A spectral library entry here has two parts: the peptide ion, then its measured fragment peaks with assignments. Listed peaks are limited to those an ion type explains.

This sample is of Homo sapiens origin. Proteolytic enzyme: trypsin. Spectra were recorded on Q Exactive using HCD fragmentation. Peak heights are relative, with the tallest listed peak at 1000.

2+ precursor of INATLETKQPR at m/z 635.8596
	158.092(86) y1-NH3
	175.119(144) y1
	186.087(134) NA internal
	200.139(91) a2
	211.107(120) b2-NH3
	228.134(676) b2
	272.171(340) y2
	299.171(318) b3
	382.207(205) b4-H2O
	400.230(204) y3
	436.252(128) b8^2
	486.776(230) y8^2
	513.291(89) y9-H2O^2
	522.294(379) y9^2
	528.324(214) y4
	570.310(103) y10-H2O^2
	579.316(548) y10^2
	626.853(134) parent-H2O^2
	629.371(576) y5
	740.403(84) y6-H2O
	758.413(1000) y6
	972.544(852) y8
	1043.582(830) y9
	1157.624(274) y10
Estimated confidence: almost certain, 99%

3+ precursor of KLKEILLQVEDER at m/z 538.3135
	101.071(125) Imm-Q
	102.055(125) Imm-E
	175.119(243) y1
	242.150(120) LQ internal
	304.161(939) y2
	379.176(123) y6-H2O^2
	419.188(237) y3
	484.312(115) LKEI internal
	530.219(92) y4-H2O
	548.230(613) y4
	612.407(262) b5
	647.298(1000) y5
	725.491(539) b6
	757.345(165) y6-H2O
	758.330(512) y6-NH3
	775.356(651) y6
	838.575(188) b7
	888.440(283) y7
	966.632(88) b8
Estimated confidence: almost certain, 99%

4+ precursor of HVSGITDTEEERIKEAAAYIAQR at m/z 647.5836
	102.055(151) Imm-E
	110.071(756) Imm-H
	136.076(219) Imm-Y
	175.119(178) y1
	209.139(965) a2
	237.134(1000) b2
	303.177(92) y2
	374.214(712) y3
	381.187(112) b4
	466.277(93) a5
	487.298(781) y4
	494.272(312) b5
	595.319(86) b6
	650.361(853) y5
	677.815(100) b12^2
	710.345(282) b7
	721.398(739) y6
	734.358(102) b13^2
	759.921(112) y13^2
	784.402(118) y21^3
	792.435(335) y7
	811.393(79) b8
	824.443(195) y14^2
	863.480(190) y8
	888.963(201) y15^2
	898.442(76) b16^2
	939.487(264) y16^2
	992.514(130) y9
	997.001(278) y17^2
	1047.524(399) y18^2
Estimated confidence: almost certain, 99%